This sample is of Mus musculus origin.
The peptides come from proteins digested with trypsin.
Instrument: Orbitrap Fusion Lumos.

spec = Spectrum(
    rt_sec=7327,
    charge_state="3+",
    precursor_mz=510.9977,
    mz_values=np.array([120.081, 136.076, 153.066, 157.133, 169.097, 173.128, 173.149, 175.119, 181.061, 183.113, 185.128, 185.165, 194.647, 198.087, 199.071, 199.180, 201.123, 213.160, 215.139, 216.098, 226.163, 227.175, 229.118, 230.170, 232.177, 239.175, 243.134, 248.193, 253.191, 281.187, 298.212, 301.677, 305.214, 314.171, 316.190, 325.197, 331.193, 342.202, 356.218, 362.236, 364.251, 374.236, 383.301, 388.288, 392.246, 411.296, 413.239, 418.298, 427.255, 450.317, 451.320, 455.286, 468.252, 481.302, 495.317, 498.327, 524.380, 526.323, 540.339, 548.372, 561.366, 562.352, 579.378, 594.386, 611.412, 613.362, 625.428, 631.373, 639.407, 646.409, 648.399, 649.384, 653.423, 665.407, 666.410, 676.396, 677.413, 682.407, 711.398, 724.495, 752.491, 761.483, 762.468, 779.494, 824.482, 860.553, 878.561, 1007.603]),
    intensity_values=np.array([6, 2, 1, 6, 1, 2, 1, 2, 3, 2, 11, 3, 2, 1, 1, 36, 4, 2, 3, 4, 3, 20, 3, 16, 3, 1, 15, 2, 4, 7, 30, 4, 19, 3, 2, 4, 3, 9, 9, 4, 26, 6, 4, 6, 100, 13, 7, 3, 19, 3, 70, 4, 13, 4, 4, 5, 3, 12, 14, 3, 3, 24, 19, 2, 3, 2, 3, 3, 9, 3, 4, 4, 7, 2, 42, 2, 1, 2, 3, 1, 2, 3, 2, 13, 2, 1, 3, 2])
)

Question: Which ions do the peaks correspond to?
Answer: 451.320: y1 | 666.410: y3 | 199.180: a2 | 298.212: b3 | 562.352: y2-NH3 | 227.175: b2 | 427.255: internal ALLE | 305.214: whole tag | 579.378: y2 | 243.134: internal LE | 779.494: y4 | 411.296: b4 | 185.128: internal IA | 342.202: internal LEV | 356.218: internal LLE | 653.423: b6 | 157.133: internal IA-CO | 201.123: internal LS | 455.286: internal LLEV | 383.301: a4 | 325.197: y3-NH3^2 | 649.384: y3-NH3 | 216.098: internal SQ | 648.399: y3-H2O | 761.483: y4-H2O | 215.139: internal LE-CO | 878.561: y5 | 229.118: internal EV | 226.163: y1^2 | 625.428: a6 | 524.380: b5 | 561.366: y2-H2O | 185.165: internal VL-CO | 752.491: b7 | 213.160: internal VL | 183.113: internal LS-H2O | 173.128: internal LS-CO | 1007.603: y6 | 762.468: y4-NH3 | 198.087: internal SQ-H2O | 860.553: y5-H2O | 724.495: a7

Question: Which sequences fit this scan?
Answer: LIALLEVLSQK(tmtpro)
Reliability: secure, 99%